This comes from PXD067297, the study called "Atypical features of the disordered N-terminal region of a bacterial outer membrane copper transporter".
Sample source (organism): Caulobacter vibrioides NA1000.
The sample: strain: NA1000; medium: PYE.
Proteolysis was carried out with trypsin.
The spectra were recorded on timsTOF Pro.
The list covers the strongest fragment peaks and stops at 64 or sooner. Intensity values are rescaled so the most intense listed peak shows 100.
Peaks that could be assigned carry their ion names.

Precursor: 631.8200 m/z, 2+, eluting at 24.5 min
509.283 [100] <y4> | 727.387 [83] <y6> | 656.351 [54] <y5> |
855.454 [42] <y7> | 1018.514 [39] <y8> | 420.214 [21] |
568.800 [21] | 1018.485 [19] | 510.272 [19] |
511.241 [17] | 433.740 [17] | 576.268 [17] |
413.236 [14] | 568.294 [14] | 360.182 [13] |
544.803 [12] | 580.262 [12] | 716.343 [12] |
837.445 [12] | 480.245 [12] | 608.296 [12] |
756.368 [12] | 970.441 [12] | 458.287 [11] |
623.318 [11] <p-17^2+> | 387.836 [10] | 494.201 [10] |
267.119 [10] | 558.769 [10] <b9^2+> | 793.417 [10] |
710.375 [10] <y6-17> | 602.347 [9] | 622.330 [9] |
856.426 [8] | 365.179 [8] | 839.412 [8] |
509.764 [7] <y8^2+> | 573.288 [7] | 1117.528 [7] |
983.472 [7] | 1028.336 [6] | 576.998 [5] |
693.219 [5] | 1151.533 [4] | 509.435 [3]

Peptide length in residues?
It has 10 residues.

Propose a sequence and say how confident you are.
LMYQAFPHQK 0.99

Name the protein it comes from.
Type I secretion protein CdzB, adaptor (cdzB, A0A0H3C5E3), residues 320 to 329.